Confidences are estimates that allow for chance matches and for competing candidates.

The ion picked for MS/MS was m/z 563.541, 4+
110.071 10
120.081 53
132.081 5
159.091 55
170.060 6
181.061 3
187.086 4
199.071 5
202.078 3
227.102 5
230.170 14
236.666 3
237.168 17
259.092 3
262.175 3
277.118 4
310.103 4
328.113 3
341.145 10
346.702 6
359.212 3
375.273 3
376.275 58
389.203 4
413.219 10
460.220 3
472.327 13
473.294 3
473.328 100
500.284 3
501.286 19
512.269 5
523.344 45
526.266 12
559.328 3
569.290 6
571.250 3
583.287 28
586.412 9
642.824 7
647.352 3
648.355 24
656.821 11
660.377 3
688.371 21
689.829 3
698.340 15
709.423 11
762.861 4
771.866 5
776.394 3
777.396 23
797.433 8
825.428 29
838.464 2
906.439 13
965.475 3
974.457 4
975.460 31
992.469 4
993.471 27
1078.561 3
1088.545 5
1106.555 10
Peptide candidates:
* [TMT6plex]-EISEHPENFTEWFK[TMT6plex] 0.99
Formula: C99[13C]8H153N21[15N]2O30
Calculated mass: 2250.1363 Da
Bond coverage: 11 of 13
Order taken from the database: I2-S3, P6-E7
Ion assignments:
- 110.07: imm. H
- 120.08: imm. F
- 159.09: imm. W
- 227.10: int(PE)
- 230.17: cleaved tag
- 262.18: y2^2
- 341.15: int(PEN)
- 346.70: y3-NH3^2
- 359.21: b1
- 376.28: y1
- 413.22: b5^2
- 523.34: y2
- 526.27: b7^2
- 559.33: b3
- 583.29: b8^2
- 656.82: b9^2
- 660.38: a4
- 688.37: b4
- 698.34: b10-H2O^2
- 709.42: y3
- 762.86: b11-H2O^2
- 771.87: b11^2
- 797.43: a5
- 825.43: b5
- 838.46: y4

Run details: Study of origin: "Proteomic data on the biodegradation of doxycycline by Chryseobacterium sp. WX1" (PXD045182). Sample origin: Chryseobacterium sp. P567. Recorded for this sample: strain: WX1; material: cells; time: 24 h; medium: doxycycline degradation medium. Digestion of the proteins employed trypsin. The mass spectrometer used was Orbitrap Exploris 480, with HCD as the fragmentation method.